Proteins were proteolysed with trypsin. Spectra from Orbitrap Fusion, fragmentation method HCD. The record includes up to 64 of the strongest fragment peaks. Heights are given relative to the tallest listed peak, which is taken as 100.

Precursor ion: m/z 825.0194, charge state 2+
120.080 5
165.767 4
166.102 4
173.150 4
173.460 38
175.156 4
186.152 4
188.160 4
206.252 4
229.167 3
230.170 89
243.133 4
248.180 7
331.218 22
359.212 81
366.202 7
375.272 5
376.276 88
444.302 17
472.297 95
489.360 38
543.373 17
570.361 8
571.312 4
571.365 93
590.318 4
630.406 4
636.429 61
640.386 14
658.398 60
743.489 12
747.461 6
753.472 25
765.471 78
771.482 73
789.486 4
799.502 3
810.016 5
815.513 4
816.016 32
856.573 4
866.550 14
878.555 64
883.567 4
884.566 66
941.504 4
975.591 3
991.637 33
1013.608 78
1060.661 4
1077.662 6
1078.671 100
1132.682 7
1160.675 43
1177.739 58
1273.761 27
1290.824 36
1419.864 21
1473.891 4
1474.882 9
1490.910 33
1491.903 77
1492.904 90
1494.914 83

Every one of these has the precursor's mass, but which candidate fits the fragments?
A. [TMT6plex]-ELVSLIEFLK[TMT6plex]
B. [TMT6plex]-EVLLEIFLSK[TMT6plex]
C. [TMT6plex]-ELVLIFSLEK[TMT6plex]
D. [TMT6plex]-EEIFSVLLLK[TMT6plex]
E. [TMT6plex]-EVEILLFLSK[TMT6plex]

A. How many b and y ions match? 18 for A, 6 for B, 8 for C, 6 for D and 4 for E.

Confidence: 0.99
Matched peaks:
1078.67,y7
472.30,b2
571.37,b3
230.17,intact tag
376.28,y1
359.21,b1
765.47,y4
1013.61,b7
771.48,b5
884.57,b6
878.56,y5
636.43,y3
658.40,b4
1177.74,y8
1160.68,b8
489.36,y2
1290.82,y9
991.64,y6
816.02,precursor-H2O++
1273.76,b9
753.47,b5-H2O
331.22,a1
543.37,a3
444.30,a2
866.55,b6-H2O
640.39,b4-H2O
743.49,a5
1132.68,a8
747.46,y4-H2O
120.08,imm(F)
630.41,a4
243.13,int IE
856.57,a6
1060.66,y7-H2O